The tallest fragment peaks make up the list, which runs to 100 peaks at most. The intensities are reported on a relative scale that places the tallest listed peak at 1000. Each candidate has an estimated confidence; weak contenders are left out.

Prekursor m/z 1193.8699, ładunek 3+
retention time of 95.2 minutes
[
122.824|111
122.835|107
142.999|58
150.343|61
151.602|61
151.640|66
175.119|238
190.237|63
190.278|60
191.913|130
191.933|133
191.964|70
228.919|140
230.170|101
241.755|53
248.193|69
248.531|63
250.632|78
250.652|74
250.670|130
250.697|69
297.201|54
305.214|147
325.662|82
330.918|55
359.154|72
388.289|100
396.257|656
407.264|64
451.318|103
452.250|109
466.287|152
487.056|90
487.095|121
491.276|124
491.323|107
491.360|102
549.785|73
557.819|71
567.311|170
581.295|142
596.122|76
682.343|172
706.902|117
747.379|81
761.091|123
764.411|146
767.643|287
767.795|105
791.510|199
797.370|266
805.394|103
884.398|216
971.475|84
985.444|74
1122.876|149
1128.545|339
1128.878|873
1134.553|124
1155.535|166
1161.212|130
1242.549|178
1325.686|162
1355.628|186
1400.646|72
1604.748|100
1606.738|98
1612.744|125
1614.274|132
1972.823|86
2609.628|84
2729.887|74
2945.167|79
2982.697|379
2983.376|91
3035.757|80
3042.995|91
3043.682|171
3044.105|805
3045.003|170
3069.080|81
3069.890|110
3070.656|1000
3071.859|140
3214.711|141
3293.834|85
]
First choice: (tmtpro)-FDDSDTEQIAEEGDDNLANS(ph)AS(ph)PSK(tmtpro)R
Certainty: strong
Also possible: none
Modified residues: a TMTpro tag on the N-terminus, phosphorylation on S20, phosphorylation on S22 and a TMTpro tag on K25
Formula: C129[13C]14H227N35[15N]4O63P2
Theoretical neutral mass: 3578.5584 Da
Error: +8.2 ppm
Protein: 1-phosphatidylinositol 3-phosphate 5-kinase (Pikfyve, Q9Z1T6)
Location: 472-497
Species: Mus musculus
Measured neutral mass: 3578.588 Da
Stretches of unproven order: F1-D2, S4-D5, E7-Q8, A10-S22, P23-K25
Peak labels:
396.257	y4^2
175.119	y1
884.398	b5
791.510	y4
1355.628	b9
1242.549	b8
682.343	b3
567.311	b2
466.287	y6-H3PO4^2
305.214	intact tag
1161.212	parent-H3PO4^3
985.444	b6
549.785	y7-H3PO4^2
1400.646	y23-H3PO4^2

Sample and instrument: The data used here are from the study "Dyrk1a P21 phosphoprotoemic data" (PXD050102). The sample material stems from Mus musculus. Experimental condition: material: whole brain; time: postnatal day 21; extract: phosphopeptide immunoaffinity enrichment. Digestion enzyme: trypsin. Data were collected with HCD fragmentation on Orbitrap Fusion.